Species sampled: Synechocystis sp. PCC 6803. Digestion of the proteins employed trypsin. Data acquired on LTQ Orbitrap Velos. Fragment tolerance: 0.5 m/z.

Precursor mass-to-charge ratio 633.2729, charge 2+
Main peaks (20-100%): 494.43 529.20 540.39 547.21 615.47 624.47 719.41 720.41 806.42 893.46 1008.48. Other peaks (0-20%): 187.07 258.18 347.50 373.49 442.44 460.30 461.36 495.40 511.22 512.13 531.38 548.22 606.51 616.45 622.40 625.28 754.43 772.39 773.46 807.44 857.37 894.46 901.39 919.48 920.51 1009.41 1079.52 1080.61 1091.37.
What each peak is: 494.43 y4, 622.40 y5, 719.41 y6, 806.42 y7, 893.46 y8, 1008.48 y9, 1079.52 y10, 540.39 y10²⁺, 187.07 b2, 258.18 b3, 460.30 b5, 547.21 b6, 772.39 b8, 919.48 b9, 1091.37 b11, 531.38 y10-H2O²⁺, 529.20 b6-H2O, 754.43 b8-H2O, 901.39 b9-H2O, 624.47 prec-H2O²⁺, 461.36 b5 M+1, 495.40 y4 M+1, 548.22 b6 M+1, 720.41 y6 M+1, 773.46 b8 M+1, 807.44 y7 M+1, 894.46 y8 M+1, 920.51 b9 M+1, 1009.41 y9 M+1, 1080.61 y10 M+1
First choice: DAADSSPQFGDR
Assignment confidence: 99%
Formula: C51H76N16O22; Share of listed intensity explained: 81%; Cleavages seen: 9 of 11; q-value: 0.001; Protein's organism: Synechocystis sp.; Residues the ladder does not order: D1-A2, G10-D11